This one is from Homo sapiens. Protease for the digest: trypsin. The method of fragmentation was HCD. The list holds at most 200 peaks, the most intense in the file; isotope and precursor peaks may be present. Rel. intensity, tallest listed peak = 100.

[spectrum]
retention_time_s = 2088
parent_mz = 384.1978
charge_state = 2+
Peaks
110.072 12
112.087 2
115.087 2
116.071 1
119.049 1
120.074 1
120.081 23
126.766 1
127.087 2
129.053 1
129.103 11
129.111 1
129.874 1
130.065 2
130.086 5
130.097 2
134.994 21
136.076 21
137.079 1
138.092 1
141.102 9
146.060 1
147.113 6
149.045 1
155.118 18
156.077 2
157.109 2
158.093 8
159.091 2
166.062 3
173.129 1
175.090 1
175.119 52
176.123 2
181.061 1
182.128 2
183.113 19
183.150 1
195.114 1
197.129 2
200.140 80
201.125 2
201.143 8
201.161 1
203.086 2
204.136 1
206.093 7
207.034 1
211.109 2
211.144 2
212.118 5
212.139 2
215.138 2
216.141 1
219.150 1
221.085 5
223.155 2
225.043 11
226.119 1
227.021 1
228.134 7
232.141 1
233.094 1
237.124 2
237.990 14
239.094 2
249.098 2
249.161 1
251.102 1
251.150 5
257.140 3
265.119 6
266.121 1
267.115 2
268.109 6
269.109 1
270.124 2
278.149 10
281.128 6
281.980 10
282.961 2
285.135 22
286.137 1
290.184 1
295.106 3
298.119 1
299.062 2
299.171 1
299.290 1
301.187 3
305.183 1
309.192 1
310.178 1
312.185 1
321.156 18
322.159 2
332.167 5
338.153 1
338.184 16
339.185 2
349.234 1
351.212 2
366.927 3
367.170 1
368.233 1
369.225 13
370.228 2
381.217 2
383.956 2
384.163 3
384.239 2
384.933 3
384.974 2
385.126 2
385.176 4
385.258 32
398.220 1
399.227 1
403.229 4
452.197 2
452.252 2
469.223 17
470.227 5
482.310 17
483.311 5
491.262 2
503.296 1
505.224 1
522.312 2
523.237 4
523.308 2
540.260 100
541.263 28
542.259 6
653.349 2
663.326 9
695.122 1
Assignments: [(112.09, "imm R-NH3"), (136.08, "imm Y"), (137.08, "imm Y isotope"), (157.11, "y1-H2O+"), (158.09, "y1-NH3+"), (175.09, "internal AM-CO"), (175.12, "y1+"), (176.12, "y1+ isotope"), (200.14, "a2+"), (201.14, "a2+ isotope"), (203.09, "internal AM"), (211.11, "b2-NH3+"), (228.13, "b2+"), (299.17, "b3+"), (321.16, "y2-NH3+"), (322.16, "y2-NH3+ isotope"), (338.18, "y2+"), (339.19, "y2+ isotope"), (452.20, "y3-NH3+"), (469.22, "y3+"), (470.23, "y3+ isotope"), (523.24, "y4-NH3+"), (540.26, "y4+"), (541.26, "y4+ isotope"), (653.35, "y5+")]
Plausible peptides:
  NIAMYR [0.98]
Modifications: none | Explained intensity: 46% | Protein: Sickle tail protein homolog (KIAA1217, Q5T5P2) | Residues: 383-388 | Measured neutral mass: 766.381 Da | Residues whose order the peaks leave open: none